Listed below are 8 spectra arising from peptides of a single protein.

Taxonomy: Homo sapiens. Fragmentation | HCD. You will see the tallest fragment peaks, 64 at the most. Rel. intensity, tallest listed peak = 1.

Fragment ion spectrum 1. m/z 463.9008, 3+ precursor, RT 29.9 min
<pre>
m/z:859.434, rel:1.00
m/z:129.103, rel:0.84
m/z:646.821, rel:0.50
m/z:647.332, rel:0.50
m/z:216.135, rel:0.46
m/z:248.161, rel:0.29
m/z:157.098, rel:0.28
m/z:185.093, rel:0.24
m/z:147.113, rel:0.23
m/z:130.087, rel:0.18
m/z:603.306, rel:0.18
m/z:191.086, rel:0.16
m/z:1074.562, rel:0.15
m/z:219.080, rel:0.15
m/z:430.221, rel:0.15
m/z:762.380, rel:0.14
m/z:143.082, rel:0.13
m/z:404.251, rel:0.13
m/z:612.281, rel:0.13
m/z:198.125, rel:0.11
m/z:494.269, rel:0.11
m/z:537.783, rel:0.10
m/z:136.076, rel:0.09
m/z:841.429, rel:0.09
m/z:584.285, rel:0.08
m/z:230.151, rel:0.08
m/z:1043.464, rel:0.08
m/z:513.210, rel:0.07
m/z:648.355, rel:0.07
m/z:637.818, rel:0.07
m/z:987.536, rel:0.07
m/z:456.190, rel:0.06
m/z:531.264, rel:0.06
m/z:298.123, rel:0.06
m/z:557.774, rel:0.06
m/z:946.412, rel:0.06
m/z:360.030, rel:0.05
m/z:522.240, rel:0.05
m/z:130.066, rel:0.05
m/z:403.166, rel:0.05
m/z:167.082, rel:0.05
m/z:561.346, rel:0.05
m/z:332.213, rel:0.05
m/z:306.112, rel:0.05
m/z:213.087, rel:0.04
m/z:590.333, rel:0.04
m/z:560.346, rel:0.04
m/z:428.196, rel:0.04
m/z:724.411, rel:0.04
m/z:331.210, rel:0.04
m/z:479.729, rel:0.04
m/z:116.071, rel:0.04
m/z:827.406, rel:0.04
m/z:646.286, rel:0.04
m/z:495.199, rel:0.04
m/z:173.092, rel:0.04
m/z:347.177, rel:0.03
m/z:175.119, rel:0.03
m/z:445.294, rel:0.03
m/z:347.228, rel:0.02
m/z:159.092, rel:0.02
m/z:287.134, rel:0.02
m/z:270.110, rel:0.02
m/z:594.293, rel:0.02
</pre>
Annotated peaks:
mz,ion
116.071,y2-NH3^2
129.103,y1-H2O
130.087,y1-NH3
147.113,y1
157.098,a2
159.092,imm W
167.082,b2-H2O
185.093,b2
191.086,internal SM-CO
198.125,internal SK-H2O
213.087,internal PD
216.135,internal SK
219.080,internal SM
230.151,y2-H2O
248.161,y2
270.110,internal PDG
298.123,b3-H2O
306.112,internal SMS
347.177,internal MSK
347.228,y3
403.166,b4
404.251,y4
430.221,y8^2
456.190,internal PDGW
494.269,y9^2
513.210,internal PDGWG
522.240,b10^2
531.264,b5
537.783,y10^2
590.333,y5
603.306,y11^2
612.281,internal PDGWGV
637.818,y12-H2O^2
646.821,y12^2
762.380,y7
841.429,y8-H2O
859.434,y8
987.536,y9
1043.464,b10
1074.562,y10
Assignment: PSMSKPDGWGVTK
Estimated confidence: 0.99

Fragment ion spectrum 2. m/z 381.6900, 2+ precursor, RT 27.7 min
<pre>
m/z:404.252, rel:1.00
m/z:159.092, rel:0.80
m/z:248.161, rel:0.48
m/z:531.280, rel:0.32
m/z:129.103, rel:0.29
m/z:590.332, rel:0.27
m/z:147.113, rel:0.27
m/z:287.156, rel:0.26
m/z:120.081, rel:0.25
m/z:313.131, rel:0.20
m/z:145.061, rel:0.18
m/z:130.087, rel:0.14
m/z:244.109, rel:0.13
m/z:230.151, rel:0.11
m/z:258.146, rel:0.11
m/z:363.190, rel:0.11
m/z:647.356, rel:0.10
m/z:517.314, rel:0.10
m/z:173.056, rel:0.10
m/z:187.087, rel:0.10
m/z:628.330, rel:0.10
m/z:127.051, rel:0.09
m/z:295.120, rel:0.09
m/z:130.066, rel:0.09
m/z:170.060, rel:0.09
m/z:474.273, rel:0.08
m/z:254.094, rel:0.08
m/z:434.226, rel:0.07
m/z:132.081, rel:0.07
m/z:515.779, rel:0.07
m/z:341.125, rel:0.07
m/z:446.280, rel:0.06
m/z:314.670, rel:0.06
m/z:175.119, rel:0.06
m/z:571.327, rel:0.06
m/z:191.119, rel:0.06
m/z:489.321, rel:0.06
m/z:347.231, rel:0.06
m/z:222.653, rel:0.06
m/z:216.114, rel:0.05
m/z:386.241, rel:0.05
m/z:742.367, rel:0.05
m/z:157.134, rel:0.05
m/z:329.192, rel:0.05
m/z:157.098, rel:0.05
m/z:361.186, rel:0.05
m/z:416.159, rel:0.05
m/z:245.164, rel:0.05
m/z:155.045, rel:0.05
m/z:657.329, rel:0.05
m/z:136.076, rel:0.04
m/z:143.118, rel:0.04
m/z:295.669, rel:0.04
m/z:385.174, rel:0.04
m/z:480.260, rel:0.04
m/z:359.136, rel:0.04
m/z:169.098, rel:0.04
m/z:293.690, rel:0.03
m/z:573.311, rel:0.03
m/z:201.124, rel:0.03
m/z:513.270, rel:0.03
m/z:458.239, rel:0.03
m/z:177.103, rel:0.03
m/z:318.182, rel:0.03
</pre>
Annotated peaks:
mz,ion
129.103,y1-H2O
130.087,y1-NH3
145.061,a2
147.113,y1
155.045,b2-H2O
157.098,internal GV
159.092,imm W
173.056,b2
201.124,internal VT
216.114,internal GW-CO
230.151,y2-H2O
244.109,internal GW
248.161,y2
258.146,internal GVT
287.156,y5-NH3^2
295.669,y5^2
341.125,b3-H2O
347.231,y3
359.136,b3
386.241,y4-H2O
404.252,y4
416.159,b4
573.311,y5-NH3
590.332,y5
647.356,y6
Assignment: DGWGVTK
Estimated confidence: 0.90

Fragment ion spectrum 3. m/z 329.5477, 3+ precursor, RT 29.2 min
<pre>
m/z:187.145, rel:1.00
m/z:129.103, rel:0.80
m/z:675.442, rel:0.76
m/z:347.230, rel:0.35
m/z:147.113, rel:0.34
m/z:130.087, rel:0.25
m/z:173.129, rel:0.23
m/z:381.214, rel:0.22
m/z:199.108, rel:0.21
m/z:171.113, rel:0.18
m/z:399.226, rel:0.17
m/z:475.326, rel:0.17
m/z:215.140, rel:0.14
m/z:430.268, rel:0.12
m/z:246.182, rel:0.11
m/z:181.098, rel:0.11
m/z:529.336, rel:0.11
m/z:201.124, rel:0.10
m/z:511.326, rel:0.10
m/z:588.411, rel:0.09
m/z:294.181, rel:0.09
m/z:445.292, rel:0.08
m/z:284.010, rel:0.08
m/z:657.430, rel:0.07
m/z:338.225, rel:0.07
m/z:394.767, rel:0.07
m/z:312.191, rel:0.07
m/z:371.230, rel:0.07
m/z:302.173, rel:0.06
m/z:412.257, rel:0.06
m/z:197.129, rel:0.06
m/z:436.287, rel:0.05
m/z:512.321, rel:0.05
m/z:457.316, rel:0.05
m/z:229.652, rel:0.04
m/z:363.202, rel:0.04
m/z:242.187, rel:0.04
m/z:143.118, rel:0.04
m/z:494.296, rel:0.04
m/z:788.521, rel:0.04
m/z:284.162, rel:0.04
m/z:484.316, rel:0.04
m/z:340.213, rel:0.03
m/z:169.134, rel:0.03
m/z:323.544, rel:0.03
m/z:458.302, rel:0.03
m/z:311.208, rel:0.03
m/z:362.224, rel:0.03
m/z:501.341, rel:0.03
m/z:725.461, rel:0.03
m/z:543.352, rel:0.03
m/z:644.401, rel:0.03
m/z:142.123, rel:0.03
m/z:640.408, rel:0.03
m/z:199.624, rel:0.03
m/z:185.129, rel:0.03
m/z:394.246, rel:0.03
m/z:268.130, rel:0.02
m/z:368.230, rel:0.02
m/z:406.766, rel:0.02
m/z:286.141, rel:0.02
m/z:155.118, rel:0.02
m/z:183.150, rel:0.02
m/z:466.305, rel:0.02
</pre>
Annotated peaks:
mz,ion
129.103,y1-H2O
130.087,y1-NH3
147.113,y1
171.113,a2
173.129,internal IS-CO
181.098,b2-H2O
187.145,internal TI-CO
197.129,internal TI-H2O
199.108,b2
201.124,internal IS
215.140,internal TI
229.652,y4-NH3^2
242.187,internal LK
246.182,y2
284.162,internal TIS-H2O
294.181,b3-H2O
302.173,internal TIS
312.191,b3
323.544,precursor-H2O^3
338.225,y6^2
347.230,y3
362.224,b7-H2O^2
371.230,b7^2
381.214,b4-H2O
394.767,y7^2
399.226,b4
430.268,internal SLKT
436.287,y8-H2O^2
445.292,y8^2
457.316,y4-H2O
458.302,y4-NH3
475.326,y4
494.296,b5-H2O
588.411,y5
640.408,b6
657.430,y6-H2O
675.442,y6
788.521,y7
Assignment: PTISLKTVK
Estimated confidence: 0.99

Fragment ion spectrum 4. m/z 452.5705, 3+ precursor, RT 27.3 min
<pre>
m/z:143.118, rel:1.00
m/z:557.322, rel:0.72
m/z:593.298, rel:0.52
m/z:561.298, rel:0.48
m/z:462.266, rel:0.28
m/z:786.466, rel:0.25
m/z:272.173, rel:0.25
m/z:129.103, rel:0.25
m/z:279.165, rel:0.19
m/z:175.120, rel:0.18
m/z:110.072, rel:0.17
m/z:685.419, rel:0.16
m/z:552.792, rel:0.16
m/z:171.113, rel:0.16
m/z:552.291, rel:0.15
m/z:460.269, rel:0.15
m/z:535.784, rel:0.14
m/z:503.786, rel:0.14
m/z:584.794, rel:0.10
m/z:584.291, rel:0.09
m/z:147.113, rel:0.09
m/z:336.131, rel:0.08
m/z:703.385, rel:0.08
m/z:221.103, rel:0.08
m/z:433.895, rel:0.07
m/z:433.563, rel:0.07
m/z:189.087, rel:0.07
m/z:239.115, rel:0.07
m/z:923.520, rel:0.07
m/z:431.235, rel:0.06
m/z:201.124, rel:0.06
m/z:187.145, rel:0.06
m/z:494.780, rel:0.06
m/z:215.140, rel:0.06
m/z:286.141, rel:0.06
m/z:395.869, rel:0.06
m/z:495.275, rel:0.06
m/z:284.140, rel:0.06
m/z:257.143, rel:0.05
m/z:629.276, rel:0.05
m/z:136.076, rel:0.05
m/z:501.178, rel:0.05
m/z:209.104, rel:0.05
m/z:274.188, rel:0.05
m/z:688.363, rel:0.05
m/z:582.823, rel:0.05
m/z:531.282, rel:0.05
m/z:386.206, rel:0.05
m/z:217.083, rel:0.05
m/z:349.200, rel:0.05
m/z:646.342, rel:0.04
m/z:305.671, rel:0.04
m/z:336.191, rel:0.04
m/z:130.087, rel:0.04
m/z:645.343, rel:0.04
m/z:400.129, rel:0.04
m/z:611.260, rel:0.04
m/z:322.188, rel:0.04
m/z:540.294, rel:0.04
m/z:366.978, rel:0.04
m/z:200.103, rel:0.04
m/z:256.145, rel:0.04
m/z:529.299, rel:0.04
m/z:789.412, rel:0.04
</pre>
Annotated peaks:
mz,ion
110.072,imm H
143.118,a2
171.113,b2
175.120,y1
221.103,internal HT-H2O
239.115,internal HT
256.145,internal PW-CO
274.188,y2
279.165,y4^2
284.140,internal PW
286.141,b3
395.869,y9^3
400.129,internal DM(ox)H
431.235,precursor-CH4SO^3
433.563,y10^3
433.895,y10^3+i
460.269,y3
462.266,y7^2
501.178,internal DM(ox)HT
503.786,y8-CH4SO^2
535.784,y8^2
540.294,y4-NH3
557.322,y4
561.298,y9-CH4SO^2
584.291,y9-H2O^2
584.794,y9-H2O^2+i
593.298,y9^2
685.419,y5
786.466,y6
923.520,y7
Assignment: GLDM(ox)HTKPWVR
Estimated confidence: 0.99

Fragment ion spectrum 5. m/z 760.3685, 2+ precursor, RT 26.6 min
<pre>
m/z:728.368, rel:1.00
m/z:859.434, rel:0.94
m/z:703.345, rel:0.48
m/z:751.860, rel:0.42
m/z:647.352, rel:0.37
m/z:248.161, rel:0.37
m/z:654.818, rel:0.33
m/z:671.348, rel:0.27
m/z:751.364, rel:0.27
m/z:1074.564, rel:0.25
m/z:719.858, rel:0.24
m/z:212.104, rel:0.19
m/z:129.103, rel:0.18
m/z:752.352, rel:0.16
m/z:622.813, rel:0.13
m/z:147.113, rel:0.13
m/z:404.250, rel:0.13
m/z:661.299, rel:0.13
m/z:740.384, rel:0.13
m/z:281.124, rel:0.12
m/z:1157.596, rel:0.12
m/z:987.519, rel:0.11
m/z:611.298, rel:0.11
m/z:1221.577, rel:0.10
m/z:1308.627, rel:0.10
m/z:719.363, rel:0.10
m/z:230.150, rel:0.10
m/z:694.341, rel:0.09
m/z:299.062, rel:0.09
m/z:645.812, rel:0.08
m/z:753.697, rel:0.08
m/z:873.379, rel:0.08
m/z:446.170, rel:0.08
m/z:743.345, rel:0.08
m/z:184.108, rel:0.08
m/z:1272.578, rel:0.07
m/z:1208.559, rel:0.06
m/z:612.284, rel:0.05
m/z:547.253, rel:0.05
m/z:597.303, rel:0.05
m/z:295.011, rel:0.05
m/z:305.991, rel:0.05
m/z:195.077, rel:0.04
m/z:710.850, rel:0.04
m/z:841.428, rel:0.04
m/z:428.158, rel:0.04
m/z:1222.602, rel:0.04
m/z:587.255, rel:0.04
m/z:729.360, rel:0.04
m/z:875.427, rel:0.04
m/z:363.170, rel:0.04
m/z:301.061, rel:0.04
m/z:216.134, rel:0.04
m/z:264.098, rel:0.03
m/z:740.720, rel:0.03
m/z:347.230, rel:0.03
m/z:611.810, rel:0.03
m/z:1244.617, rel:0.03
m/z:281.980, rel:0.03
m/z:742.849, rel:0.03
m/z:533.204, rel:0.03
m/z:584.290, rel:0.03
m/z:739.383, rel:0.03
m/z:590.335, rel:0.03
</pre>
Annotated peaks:
mz,ion
129.103,y1-H2O
147.113,y1
184.108,a2
195.077,b2-NH3
212.104,b2
216.134,internal SK
230.150,y2-H2O
248.161,y2
281.124,b3-H2O
347.230,y3
363.170,internal M(ox)SK
404.250,y4
428.158,b4-H2O
446.170,b4
533.204,b5
547.253,internal PSM(ox)SK
587.255,b11^2
590.335,y5
597.303,b6-CH4SO
611.298,y11^2
645.812,y12-H2O^2
647.352,y6
654.818,y12^2
661.299,b6
671.348,y13-CH4SO^2
694.341,y13-H2O^2
703.345,y13^2
728.368,precursor-CH4SO^2
751.364,precursor-H2O^2
751.860,precursor-NH3^2
841.428,y8-H2O
859.434,y8
873.379,b8
987.519,y9
1074.564,y10
1157.596,y11-CH4SO
1272.578,b12
1308.627,y12
Assignment: NPSM(ox)SKPDGWGVTK
Estimated confidence: 0.99

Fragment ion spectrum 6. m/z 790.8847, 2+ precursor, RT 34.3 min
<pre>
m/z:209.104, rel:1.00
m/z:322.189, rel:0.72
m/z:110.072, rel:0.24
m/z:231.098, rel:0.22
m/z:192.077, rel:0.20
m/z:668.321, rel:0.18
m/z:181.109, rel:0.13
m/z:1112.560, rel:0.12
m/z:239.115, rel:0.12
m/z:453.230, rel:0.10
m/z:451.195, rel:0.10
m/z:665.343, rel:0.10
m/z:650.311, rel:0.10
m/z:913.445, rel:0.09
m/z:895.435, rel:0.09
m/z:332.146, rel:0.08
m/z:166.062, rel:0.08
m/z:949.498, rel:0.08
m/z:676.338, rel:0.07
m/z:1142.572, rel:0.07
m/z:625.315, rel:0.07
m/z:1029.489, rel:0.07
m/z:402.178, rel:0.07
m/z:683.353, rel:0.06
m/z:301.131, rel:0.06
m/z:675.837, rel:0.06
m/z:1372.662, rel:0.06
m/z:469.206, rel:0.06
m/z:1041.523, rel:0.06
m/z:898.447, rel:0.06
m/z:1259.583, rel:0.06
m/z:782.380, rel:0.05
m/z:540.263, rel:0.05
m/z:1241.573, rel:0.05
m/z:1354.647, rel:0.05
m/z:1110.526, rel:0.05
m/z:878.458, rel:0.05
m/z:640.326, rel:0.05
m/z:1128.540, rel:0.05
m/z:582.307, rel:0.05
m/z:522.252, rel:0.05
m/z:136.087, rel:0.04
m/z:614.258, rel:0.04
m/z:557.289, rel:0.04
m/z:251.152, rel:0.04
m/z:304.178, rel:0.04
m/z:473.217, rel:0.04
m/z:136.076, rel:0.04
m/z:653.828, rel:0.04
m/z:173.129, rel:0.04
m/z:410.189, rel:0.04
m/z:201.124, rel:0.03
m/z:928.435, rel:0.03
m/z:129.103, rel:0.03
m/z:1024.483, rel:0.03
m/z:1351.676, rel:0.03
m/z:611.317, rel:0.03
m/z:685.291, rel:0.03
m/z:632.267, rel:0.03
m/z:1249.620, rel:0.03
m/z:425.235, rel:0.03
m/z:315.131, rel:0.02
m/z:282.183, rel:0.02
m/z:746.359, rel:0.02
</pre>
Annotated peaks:
mz,ion
110.072,imm H
136.076,imm Y
181.109,a2
209.104,b2
231.098,y2
239.115,internal HT
251.152,internal HL
282.183,internal PLA
301.131,internal YH
304.178,b3-H2O
322.189,b3
332.146,y3
402.178,internal YHT
425.235,a4
451.195,y4-H2O
453.230,b4
469.206,y4
473.217,internal AYHT
522.252,b5-H2O
540.263,b5
582.307,internal PLAYH
614.258,y5-H2O
625.315,b11^2
632.267,y5
640.326,a6
650.311,b6-H2O
668.321,b6
675.837,b12^2
676.338,b12^2+i
683.353,internal PLAYHT
685.291,y6-H2O
746.359,y13-H2O^2
878.458,b8
895.435,y8-H2O
913.445,y8
949.498,b9
1024.483,y9-NH3
1110.526,y10-H2O
1112.560,b10
1128.540,y10
1241.573,y11-H2O
1249.620,b11
1259.583,y11
1354.647,y12-H2O
1372.662,y12
Assignment: AHLMSQPLAYHTPD
Estimated confidence: 0.99

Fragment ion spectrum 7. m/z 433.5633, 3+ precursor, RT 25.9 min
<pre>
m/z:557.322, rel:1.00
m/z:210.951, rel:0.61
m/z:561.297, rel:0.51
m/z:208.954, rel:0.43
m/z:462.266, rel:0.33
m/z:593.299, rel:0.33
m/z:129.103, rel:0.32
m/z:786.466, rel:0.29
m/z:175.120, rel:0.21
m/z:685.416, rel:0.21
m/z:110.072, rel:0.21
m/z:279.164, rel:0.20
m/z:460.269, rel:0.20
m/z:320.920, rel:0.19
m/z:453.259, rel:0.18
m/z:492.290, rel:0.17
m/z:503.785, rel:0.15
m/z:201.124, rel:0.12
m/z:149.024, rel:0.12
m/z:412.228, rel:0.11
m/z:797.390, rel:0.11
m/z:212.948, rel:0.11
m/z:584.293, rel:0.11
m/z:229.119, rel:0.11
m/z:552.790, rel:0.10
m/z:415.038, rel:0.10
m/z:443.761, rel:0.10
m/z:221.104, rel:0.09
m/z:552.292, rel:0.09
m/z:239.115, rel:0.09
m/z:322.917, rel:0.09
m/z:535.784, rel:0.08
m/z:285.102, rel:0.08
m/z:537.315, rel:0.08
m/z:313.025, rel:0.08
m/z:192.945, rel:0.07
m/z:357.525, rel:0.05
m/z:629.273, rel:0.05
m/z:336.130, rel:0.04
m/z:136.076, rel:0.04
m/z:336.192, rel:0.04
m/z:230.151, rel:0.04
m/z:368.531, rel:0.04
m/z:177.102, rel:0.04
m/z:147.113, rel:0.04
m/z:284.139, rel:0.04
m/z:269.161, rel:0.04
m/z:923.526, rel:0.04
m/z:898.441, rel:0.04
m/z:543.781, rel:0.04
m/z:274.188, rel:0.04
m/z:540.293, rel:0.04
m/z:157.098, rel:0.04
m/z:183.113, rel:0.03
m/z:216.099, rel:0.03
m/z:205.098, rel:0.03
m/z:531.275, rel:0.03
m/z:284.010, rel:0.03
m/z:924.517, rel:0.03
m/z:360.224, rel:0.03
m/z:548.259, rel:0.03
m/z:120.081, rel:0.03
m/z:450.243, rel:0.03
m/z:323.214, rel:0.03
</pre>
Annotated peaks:
mz,ion
110.072,imm H
175.120,y1
201.124,a2
221.104,internal HT-H2O
229.119,b2
230.151,internal TK
239.115,internal HT
274.188,y2
279.164,y4^2
284.139,internal PW
285.102,internal M(ox)H
357.525,y8^3
412.228,precursor-CH4SO^3
453.259,y7-H2O^2
460.269,y3
462.266,y7^2
503.785,y8-CH4SO^2
535.784,y8^2
540.293,y4-NH3
557.322,y4
561.297,y9-CH4SO^2
584.293,y9-H2O^2
593.299,y9^2
685.416,y5
786.466,y6
923.526,y7
Assignment: LDM(ox)HTKPWVR
Estimated confidence: 0.99

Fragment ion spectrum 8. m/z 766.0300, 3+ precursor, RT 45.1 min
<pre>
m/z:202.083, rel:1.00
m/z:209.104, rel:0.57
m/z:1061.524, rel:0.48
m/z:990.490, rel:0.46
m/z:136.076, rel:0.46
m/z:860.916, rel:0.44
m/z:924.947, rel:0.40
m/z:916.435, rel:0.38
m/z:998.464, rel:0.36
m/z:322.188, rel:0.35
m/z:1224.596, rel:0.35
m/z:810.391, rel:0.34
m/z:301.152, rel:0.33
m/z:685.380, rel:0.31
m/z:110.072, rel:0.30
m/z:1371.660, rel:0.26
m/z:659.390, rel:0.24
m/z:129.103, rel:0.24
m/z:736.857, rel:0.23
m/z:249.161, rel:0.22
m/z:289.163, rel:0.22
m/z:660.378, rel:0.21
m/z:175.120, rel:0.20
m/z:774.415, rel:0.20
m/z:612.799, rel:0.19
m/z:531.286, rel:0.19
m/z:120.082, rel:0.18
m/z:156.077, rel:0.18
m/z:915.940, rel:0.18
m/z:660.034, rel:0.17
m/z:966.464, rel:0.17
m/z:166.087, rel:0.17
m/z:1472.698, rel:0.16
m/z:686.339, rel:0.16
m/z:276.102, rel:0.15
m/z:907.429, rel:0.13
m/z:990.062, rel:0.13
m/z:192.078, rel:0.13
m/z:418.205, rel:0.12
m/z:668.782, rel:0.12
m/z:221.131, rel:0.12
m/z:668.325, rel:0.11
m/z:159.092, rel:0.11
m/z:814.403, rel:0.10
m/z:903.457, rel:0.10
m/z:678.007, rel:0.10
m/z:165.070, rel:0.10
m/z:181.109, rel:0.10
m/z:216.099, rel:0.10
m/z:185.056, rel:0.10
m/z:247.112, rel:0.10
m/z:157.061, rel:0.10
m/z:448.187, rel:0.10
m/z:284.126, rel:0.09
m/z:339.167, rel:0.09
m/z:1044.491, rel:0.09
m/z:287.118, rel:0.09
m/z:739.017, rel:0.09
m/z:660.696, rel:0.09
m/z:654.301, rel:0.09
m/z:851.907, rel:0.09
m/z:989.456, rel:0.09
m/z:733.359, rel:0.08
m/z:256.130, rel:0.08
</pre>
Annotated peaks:
mz,ion
120.082,imm F
136.076,imm Y
175.120,y1
185.056,b2-NH3
202.083,b2
247.112,internal VM(ox)
276.102,internal M(ox)Q
284.126,b3-NH3
289.163,y2
301.152,b3
418.205,y3
448.187,b4
531.286,y4
612.799,y10^2
659.390,y5
686.339,y11^2
736.857,y12^2
774.415,y6
810.391,y13^2
851.907,y14-H2O^2
860.916,y14^2
903.457,y7
915.940,y15-H2O^2
916.435,y15-NH3^2
924.947,y15^2
966.464,y16-CH4SO^2
989.456,y16-H2O^2
990.490,y8
998.464,y16^2
1044.491,y9-NH3
1061.524,y9
1224.596,y10
1371.660,y11
1472.698,y12
Assignment: SNVM(ox)QTFTFYASEDKLENR
Estimated confidence: 0.99

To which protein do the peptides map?
Betaine--homocysteine S-methyltransferase 1 (BHMT, Q93088).

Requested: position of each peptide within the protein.
SNVMQTFTFYASEDKLENR (68-86), PTISLKTVK (221-229), AHLMSQPLAYHTPD (242-255), GLDMHTKPWVR (334-344), LDMHTKPWVR (335-344), NPSMSKPDGWGVTK (364-377), PSMSKPDGWGVTK (365-377), DGWGVTK (371-377).

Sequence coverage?
They account for 67 of the protein's 406 residues (17%).